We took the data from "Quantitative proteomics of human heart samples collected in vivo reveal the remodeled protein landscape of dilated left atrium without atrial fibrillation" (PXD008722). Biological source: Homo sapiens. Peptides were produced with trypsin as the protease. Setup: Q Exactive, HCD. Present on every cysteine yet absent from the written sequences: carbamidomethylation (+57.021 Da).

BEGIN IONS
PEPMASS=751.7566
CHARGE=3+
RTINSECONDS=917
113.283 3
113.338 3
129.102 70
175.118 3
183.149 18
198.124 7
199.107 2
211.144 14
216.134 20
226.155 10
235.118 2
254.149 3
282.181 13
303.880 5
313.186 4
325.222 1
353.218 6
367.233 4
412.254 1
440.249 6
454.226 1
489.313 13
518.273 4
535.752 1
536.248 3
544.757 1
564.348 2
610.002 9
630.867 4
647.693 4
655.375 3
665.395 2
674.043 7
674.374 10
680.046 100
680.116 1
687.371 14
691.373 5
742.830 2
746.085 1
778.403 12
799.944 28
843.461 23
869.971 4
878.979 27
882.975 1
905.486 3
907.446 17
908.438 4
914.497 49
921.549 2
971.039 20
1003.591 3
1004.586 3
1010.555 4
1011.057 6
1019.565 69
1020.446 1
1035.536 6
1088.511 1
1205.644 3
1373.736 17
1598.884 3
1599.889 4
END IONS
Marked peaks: 175.118 is y1, 183.149 is int(PL-CO), 198.124 is b2-H2O, 199.107 is b2-NH3, 211.144 is int(PL), 216.134 is b2, 226.155 is int(KP), 282.181 is int(PLA), 313.186 is b3, 353.218 is int(PLAA), 440.249 is int(PLAAS), 454.226 is y8^2, 489.313 is y4, 518.273 is y9^2, 564.348 is int(PKPAGL), 647.693 is y19^3, 655.375 is b7, 665.395 is b14-NH3^2, 680.046 is y20^3, 687.371 is y13^2, 691.373 is y6, 746.085 is p-NH3^3, 778.403 is y7, 799.944 is y15^2, 843.461 is y16^2, 869.971 is y17-H2O^2, 878.979 is y17^2, 882.975 is b18^2, 905.486 is y18-H2O^2, 907.446 is y8, 914.497 is y18^2, 971.039 is y19^2, 1010.555 is y20-H2O^2, 1011.057 is y20-NH3^2, 1019.565 is y20^2, 1035.536 is y9, 1205.644 is y11, 1373.736 is y13, 1598.884 is y15, 1599.889 is y15+i
Leading candidate: SKPLAASPKPAGLKESSDKVSR
Est. probability: 0.99
Mods: none; Elemental formula: C97H169N29O32; Protein match: Microtubule-associated protein 1B (MAP1B, P46821); Position in protein: 2265-2286; Measured neutral mass: 2252.248 Da; Order taken from the database: S1-K2, P8-K9, P10-A11, G12-L13, S17-D18, K19-S21